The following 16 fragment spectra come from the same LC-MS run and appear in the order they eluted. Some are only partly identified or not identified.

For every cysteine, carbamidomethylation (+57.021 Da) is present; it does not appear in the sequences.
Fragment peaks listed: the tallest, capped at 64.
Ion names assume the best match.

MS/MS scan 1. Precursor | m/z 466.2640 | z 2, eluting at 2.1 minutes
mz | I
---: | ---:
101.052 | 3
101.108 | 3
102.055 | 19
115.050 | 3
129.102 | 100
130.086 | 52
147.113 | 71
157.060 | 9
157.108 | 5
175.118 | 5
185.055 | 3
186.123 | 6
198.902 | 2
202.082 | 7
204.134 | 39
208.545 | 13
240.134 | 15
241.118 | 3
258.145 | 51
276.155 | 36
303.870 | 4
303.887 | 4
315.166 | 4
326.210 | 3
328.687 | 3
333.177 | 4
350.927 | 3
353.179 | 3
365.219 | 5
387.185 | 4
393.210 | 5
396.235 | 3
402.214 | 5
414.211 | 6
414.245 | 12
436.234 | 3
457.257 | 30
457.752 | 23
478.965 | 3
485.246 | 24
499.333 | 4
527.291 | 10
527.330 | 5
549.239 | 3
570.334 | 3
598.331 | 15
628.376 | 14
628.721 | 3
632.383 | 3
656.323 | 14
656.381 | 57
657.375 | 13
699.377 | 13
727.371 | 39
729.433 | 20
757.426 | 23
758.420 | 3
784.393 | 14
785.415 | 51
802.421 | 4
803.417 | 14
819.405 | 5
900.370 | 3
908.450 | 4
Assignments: 101.108: imm. K, 102.055: imm. E, 129.102: y(1)-H2O, 130.086: y(1)-NH3, 147.113: y(1), 258.145: y(2)-H2O, 276.155: y(2), 328.687: b(5)^2+, 387.185: y(3)-H2O, 393.210: b(6)^2+, 396.235: b(3)-H2O, 414.245: b(3), 457.257: prec-H2O^2+, 457.752: prec-NH3^2+, 499.333: a(4), 527.330: b(4), 785.415: b(6)
Proposed peptide: RKELEEK (45%)
Precursor neutral mass: 930.513 Da

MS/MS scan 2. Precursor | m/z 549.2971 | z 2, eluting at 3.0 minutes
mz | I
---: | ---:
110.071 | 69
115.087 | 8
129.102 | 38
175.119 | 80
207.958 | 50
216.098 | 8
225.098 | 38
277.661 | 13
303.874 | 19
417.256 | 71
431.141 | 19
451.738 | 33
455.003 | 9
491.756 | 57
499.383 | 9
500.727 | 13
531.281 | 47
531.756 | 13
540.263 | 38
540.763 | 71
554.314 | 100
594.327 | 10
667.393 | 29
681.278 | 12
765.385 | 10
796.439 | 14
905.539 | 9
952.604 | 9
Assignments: nothing assigned
Proposed peptide: none found
Precursor neutral mass: 1096.580 Da

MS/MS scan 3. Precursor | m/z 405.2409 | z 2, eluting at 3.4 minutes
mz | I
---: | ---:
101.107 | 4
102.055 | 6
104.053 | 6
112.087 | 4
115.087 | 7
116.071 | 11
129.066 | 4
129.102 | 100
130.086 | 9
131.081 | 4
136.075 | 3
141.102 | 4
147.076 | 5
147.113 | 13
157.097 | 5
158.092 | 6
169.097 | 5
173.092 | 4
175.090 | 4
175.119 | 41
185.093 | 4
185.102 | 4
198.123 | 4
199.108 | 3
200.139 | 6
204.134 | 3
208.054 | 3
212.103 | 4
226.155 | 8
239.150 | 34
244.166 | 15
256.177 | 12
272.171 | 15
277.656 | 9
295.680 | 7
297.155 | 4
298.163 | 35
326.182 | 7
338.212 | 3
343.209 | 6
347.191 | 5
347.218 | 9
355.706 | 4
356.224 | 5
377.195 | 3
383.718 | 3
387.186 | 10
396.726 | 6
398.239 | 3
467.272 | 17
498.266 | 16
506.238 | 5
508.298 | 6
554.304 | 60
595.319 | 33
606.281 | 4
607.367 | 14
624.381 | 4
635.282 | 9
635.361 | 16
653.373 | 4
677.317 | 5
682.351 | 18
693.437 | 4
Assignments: nothing assigned
Proposed peptide: no peptide assigned
Precursor neutral mass: 808.467 Da

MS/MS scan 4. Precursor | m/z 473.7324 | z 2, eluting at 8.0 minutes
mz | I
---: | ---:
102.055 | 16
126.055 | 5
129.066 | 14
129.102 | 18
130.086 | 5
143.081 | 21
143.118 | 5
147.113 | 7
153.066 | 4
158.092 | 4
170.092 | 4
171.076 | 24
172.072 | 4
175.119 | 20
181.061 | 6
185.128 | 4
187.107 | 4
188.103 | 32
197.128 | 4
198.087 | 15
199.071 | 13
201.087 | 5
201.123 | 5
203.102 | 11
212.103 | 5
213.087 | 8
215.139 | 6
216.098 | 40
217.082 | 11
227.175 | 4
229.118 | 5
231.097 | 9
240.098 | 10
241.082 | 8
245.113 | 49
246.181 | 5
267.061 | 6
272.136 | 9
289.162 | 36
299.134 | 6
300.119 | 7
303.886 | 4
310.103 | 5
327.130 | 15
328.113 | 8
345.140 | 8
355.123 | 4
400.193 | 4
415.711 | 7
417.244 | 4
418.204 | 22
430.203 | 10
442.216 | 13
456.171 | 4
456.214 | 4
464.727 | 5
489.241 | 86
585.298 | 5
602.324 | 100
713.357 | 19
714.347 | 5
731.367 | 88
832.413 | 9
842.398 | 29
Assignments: 102.055: imm. E, 158.092: y(1)-NH3, 175.119: y(1), 185.128: LA internal, 188.103: a(2), 198.087: b(2)-H2O, 199.071: b(2)-NH3, 201.087: AE internal, 203.102: TE-CO internal, 213.087: TE-H2O internal, 216.098: b(2), 231.097: TE internal, 272.136: y(2)-NH3, 289.162: y(2), 327.130: b(3)-H2O, 328.113: b(3)-NH3, 345.140: b(3), 400.193: y(3)-H2O, 418.204: y(3), 464.727: prec-H2O^2+, 489.241: y(4), 585.298: y(5)-NH3, 602.324: y(5), 713.357: y(6)-H2O, 714.347: y(6)-NH3, 731.367: y(6), 832.413: y(7)
Proposed peptide: NTELAENR (99%)
Chemical formula: C37H63N13O16
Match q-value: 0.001
Protein's organism: Homo sapiens
Precursor neutral mass: 945.450 Da

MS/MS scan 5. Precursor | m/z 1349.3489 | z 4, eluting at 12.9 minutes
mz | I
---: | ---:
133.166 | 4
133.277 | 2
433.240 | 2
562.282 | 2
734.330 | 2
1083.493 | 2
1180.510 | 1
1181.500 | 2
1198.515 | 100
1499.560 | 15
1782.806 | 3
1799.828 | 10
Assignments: nothing assigned
Proposed peptide: no reliable match
Precursor neutral mass: 5393.366 Da

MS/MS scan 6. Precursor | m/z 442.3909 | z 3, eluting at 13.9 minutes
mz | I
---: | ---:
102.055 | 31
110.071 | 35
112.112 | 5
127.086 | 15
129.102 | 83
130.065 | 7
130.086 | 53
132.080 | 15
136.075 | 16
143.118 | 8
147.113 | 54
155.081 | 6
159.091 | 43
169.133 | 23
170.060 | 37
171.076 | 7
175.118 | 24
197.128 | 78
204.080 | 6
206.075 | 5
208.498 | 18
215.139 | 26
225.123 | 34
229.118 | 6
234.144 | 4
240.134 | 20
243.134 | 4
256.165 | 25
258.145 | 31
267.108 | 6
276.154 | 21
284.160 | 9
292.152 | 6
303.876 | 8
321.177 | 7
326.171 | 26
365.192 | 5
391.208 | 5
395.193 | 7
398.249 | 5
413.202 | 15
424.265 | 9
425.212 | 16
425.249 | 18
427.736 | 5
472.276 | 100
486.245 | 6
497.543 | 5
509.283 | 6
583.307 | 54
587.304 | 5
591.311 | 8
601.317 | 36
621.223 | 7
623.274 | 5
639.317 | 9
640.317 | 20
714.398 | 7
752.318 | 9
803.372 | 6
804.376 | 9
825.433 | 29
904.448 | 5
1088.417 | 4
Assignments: nothing assigned
Proposed peptide: no confident match
Precursor neutral mass: 1324.151 Da

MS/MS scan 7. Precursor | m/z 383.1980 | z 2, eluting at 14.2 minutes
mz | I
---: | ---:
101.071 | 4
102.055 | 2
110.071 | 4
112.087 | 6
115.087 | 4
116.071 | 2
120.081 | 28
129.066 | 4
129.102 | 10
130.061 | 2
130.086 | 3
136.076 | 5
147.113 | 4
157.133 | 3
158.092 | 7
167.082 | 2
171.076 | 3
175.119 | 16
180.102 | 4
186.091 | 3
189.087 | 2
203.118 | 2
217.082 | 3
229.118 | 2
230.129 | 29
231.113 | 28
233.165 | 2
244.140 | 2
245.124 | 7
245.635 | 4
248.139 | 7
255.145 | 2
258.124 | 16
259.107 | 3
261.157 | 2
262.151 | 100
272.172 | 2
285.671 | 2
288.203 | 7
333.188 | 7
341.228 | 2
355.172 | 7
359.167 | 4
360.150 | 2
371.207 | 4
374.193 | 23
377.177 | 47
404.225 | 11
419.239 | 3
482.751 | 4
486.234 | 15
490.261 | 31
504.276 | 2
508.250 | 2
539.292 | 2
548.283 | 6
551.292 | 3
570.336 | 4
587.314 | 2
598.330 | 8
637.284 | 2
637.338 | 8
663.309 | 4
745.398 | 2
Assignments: 112.087: imm. R-NH3, 136.076: imm. Y, 158.092: y(1)-NH3, 175.119: y(1), 244.140: y(2)-H2O, 245.124: y(2)-NH3, 262.151: y(2), 333.188: y(3), 374.193: prec-H2O^2+, 404.225: y(4), 486.234: b(5)-H2O
Proposed peptide: TPYAASR (65%)
Precursor neutral mass: 764.381 Da

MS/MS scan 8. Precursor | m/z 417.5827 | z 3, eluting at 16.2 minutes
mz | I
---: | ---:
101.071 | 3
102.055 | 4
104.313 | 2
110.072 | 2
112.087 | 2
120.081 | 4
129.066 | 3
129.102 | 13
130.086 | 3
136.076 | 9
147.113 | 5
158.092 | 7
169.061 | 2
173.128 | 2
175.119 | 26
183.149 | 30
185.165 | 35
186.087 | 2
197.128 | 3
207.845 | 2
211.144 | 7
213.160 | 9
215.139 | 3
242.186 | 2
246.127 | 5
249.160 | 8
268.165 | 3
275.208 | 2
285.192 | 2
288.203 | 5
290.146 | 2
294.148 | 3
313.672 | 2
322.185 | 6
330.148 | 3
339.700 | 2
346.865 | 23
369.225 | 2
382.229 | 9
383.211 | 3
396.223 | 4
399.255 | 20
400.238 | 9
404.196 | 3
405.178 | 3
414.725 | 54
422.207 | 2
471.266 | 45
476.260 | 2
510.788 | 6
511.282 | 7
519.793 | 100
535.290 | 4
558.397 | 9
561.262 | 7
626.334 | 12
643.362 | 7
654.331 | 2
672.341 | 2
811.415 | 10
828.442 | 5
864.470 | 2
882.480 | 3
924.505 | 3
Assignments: 101.071: imm. Q, 112.087: imm. R-NH3, 158.092: y(1)-NH3, 175.119: y(1), 183.149: PI-CO internal, 185.165: a(2), 186.087: GQ internal, 197.128: VP internal, 211.144: PI internal, 213.160: b(2), 268.165: PIG internal, 313.672: y(5)-NH3^2+, 322.185: y(5)^2+, 346.865: y(9)^3+, 396.223: PIGQ internal, 414.725: y(7)^2+, 471.266: y(8)^2+, 510.788: y(9)-H2O^2+, 511.282: y(9)-NH3^2+, 519.793: y(9)^2+, 626.334: y(5)-NH3, 643.362: y(5), 811.415: y(7)-NH3, 828.442: y(7), 924.505: y(8)-NH3
Proposed peptide: IVPIGQPSQRR (95%)
Chemical formula: C54H95N19O15
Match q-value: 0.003
Protein's organism: Homo sapiens
Precursor neutral mass: 1249.726 Da

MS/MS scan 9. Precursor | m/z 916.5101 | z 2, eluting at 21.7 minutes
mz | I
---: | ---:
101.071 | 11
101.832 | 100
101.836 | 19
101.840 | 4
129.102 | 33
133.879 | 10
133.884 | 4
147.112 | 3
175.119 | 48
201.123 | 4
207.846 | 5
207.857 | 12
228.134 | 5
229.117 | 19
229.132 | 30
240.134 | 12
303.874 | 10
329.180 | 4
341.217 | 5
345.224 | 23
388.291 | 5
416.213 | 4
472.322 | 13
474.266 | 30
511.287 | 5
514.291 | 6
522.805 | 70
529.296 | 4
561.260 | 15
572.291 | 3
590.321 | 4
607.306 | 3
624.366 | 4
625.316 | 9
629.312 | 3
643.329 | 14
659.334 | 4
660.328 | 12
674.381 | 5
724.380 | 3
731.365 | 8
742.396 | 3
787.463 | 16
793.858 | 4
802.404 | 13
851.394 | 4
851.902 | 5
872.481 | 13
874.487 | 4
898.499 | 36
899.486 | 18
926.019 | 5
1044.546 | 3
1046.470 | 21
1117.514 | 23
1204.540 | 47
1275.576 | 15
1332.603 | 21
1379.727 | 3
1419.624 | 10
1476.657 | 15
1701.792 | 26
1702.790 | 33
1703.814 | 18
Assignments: nothing assigned
Proposed peptide: unidentified
Precursor neutral mass: 1831.006 Da
Some peaks fit a peptide that may have been co-isolated: LDQGSGASAEDAAVQEER (2+), giving 175.119: y(1), 229.117: b(2), 561.260: y(4), 660.328: y(5), 731.365: y(6), 802.404: y(7), 1046.470: y(9), 1117.514: y(10), 1204.540: y(11), 1275.576: y(12), 1332.603: y(13), 1476.657: y(15)

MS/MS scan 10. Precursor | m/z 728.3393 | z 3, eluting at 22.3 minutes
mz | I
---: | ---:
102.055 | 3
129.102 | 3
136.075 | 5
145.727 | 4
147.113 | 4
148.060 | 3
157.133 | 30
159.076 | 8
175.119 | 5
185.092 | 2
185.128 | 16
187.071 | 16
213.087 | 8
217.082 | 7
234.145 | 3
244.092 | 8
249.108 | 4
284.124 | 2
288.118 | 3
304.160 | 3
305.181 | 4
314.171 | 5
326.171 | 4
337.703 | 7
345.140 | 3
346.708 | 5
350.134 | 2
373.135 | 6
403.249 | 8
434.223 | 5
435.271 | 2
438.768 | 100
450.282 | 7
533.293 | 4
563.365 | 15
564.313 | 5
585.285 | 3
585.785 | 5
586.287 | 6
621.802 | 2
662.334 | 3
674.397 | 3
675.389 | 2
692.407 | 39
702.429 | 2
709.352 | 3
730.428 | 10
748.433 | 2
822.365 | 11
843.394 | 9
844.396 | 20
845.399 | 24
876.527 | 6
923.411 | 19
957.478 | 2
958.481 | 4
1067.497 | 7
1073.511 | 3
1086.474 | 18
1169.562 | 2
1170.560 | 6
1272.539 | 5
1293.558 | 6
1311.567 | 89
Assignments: nothing assigned
Proposed peptide: unknown
Precursor neutral mass: 2181.996 Da

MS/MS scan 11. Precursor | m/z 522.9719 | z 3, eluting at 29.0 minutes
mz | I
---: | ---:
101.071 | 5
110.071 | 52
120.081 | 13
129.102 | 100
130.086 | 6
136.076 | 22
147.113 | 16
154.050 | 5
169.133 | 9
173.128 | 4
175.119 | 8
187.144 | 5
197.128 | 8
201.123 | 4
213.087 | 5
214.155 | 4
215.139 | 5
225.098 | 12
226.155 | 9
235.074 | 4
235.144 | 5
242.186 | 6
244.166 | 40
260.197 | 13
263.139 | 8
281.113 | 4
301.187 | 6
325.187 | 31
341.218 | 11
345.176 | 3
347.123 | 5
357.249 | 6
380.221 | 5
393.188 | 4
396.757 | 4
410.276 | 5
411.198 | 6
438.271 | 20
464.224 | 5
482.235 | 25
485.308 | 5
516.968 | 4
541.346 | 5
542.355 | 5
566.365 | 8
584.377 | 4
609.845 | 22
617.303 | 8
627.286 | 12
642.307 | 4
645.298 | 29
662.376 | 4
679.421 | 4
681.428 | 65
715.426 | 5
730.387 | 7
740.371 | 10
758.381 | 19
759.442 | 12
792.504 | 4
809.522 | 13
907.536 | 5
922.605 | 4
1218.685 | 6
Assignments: 101.071: imm. Q, 110.071: imm. H, 129.102: y(1)-H2O, 130.086: y(1)-NH3, 136.076: imm. Y, 147.113: y(1), 169.133: PV-CO internal, 197.128: PV internal, 225.098: b(2), 226.155: y(2)-H2O, 242.186: LK internal, 244.166: y(2), 325.187: PVQ internal, 341.218: y(6)^2+, 345.176: SSVA internal, 357.249: y(3), 393.188: b(4)-H2O, 411.198: b(4), 438.271: PVQL internal, 464.224: b(5)-H2O, 482.235: b(5), 485.308: y(4), 516.968: prec-H2O^3+, 584.377: y(5), 617.303: a(6), 627.286: b(6)-H2O, 645.298: b(6), 662.376: b(12)^2+, 681.428: y(6), 715.426: y(13)^2+, 730.387: a(7), 740.371: b(7)-H2O, 758.381: b(7), 792.504: y(7)-NH3, 809.522: y(7), 922.605: y(8)
Proposed peptide: HSSVAYLKPVQLPK (99%)
Chemical formula: C73H119N19O19
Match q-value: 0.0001
Protein's organism: Homo sapiens
Precursor neutral mass: 1565.894 Da

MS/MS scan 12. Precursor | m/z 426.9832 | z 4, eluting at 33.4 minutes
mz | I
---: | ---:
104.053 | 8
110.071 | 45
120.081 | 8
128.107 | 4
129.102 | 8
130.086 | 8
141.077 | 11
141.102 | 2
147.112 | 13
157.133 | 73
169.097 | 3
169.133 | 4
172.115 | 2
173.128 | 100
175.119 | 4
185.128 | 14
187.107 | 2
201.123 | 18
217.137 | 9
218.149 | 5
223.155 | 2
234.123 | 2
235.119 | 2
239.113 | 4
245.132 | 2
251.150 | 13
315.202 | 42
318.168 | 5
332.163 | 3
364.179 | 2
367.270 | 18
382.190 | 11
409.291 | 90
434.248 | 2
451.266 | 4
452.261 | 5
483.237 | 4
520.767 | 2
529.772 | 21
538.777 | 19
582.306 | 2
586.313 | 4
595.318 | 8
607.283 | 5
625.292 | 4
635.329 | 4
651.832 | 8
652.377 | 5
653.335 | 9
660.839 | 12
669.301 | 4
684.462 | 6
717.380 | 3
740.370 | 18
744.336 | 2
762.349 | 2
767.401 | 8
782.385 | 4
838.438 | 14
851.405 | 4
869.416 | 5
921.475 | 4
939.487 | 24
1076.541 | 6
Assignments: 104.053: imm. M, 110.071: imm. H, 129.102: y(1)-H2O, 130.086: y(1)-NH3, 141.102: PA-CO internal, 147.112: y(1), 157.133: a(2), 169.097: PA internal, 185.128: b(2), 201.123: y(2)-NH3, 217.137: LM-CO internal, 218.149: y(2), 223.155: LH-CO internal, 235.119: HP internal, 239.113: HT internal, 245.132: LM internal, 251.150: LH internal, 315.202: y(3), 332.163: SLM internal, 382.190: MLH internal, 434.248: y(4)-H2O, 452.261: y(4), 483.237: MLHT internal, 529.772: y(10)-H2O^2+, 538.777: y(10)^2+, 586.313: y(11)-H2O^2+, 595.318: y(11)^2+, 651.832: y(12)-H2O^2+, 652.377: y(6), 660.839: y(12)^2+, 717.380: y(13)^2+, 767.401: y(7), 838.438: y(8), 921.475: y(9)-H2O, 939.487: y(9), 1076.541: y(10)
Proposed peptide: ALSLMLHTADISHPAK (99%)
Chemical formula: C75H125N21O22S
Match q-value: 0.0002
Protein's organism: Homo sapiens
Precursor neutral mass: 1703.904 Da

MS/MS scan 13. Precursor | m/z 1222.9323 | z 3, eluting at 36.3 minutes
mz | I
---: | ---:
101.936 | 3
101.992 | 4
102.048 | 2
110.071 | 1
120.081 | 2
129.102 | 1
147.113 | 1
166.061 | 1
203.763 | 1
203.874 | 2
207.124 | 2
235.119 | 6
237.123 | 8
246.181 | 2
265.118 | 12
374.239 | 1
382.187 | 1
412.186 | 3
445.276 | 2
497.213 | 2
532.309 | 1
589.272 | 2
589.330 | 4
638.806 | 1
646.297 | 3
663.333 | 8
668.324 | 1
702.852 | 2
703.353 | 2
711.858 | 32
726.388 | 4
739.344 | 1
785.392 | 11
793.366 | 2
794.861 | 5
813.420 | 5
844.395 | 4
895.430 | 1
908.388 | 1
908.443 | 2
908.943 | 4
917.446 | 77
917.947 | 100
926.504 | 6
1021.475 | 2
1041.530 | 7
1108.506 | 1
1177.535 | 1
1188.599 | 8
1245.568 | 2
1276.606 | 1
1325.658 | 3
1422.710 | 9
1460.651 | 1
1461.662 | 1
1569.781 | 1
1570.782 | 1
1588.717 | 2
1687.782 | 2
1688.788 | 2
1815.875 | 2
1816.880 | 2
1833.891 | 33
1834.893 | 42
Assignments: nothing assigned
Proposed peptide: no confident match
Precursor neutral mass: 3665.775 Da

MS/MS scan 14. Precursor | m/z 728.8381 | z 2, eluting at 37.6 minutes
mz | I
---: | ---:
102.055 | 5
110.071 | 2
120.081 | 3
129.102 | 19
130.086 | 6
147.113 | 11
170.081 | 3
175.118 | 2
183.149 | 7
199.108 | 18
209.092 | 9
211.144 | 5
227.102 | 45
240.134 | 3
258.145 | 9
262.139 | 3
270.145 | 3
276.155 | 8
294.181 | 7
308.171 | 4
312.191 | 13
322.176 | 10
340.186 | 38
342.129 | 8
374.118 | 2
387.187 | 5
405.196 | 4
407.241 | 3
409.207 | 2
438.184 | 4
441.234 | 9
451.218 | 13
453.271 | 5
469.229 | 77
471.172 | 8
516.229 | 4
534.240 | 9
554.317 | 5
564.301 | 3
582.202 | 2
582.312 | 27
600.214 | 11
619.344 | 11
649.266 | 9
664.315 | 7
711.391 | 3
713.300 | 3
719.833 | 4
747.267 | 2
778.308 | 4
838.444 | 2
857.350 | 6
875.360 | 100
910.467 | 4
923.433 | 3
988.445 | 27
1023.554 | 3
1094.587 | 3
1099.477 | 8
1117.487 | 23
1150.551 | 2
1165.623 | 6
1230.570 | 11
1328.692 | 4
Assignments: nothing assigned
Proposed peptide: unknown
Precursor neutral mass: 1455.662 Da

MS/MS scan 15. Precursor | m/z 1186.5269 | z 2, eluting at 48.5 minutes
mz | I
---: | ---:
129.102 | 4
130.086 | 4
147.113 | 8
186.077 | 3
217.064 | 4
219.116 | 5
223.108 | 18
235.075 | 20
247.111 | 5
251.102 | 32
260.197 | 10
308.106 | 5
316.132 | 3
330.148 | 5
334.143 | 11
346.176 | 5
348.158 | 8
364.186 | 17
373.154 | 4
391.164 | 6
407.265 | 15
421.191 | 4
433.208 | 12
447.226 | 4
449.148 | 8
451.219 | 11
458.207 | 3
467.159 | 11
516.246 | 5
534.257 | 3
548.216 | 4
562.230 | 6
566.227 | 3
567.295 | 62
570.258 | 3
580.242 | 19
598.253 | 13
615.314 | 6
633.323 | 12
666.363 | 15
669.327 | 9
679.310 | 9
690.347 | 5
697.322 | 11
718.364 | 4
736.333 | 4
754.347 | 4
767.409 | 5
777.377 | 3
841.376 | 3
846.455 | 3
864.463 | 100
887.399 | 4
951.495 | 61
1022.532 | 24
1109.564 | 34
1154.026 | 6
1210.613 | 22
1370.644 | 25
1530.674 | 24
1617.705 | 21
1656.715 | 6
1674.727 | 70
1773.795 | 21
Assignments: nothing assigned
Proposed peptide: not identified
Precursor neutral mass: 2371.039 Da

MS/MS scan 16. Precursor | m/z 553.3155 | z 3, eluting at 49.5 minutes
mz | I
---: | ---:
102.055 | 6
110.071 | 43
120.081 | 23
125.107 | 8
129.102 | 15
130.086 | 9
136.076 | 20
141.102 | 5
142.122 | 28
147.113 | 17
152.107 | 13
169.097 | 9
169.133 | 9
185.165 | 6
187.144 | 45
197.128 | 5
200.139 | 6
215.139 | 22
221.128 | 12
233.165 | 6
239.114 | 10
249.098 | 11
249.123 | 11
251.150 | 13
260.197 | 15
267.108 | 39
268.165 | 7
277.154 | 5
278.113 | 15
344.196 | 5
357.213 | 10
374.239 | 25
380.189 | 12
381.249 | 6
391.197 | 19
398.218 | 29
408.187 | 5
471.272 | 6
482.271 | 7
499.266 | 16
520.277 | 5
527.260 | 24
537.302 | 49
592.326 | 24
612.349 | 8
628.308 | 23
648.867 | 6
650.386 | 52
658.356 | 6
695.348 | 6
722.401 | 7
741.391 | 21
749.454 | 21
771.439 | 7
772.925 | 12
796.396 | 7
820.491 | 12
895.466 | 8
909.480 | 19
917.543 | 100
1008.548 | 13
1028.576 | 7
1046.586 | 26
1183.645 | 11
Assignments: nothing assigned
Proposed peptide: no confident match
Precursor neutral mass: 1656.925 Da

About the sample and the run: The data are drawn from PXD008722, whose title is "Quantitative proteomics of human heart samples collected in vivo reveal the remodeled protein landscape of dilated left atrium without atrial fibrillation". Sample origin: Homo sapiens. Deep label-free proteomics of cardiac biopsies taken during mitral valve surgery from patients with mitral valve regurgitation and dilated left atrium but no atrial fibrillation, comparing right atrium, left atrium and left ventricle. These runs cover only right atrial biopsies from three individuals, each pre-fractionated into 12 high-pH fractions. Experimental condition: material: right atrium biopsy; clinical group: mitral valve regurgitation; fraction: 5. Proteins were digested with trypsin. Tandem mass spectra were obtained on Q Exactive by means of HCD fragmentation.